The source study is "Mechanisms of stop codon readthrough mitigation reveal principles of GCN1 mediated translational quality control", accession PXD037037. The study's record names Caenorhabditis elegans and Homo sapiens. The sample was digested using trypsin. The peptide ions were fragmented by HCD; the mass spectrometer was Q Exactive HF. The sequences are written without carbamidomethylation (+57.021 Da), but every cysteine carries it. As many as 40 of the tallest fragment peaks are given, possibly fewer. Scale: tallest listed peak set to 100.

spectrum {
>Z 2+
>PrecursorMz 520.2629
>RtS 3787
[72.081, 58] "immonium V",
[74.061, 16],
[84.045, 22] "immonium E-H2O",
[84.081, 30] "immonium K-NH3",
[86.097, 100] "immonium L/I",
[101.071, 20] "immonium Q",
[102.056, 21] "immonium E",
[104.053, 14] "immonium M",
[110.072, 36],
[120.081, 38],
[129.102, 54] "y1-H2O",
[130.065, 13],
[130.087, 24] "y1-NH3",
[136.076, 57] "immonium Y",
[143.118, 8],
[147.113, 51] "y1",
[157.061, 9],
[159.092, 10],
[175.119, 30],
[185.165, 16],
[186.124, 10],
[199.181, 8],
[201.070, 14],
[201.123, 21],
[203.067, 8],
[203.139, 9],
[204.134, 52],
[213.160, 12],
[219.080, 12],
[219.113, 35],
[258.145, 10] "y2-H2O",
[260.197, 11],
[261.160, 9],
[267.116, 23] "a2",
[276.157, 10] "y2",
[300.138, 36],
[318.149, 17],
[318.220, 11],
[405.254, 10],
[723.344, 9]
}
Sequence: YMQVLEEK (55%) or SDRNTYVGK (10%)
Measured neutral mass: 1038.511 Da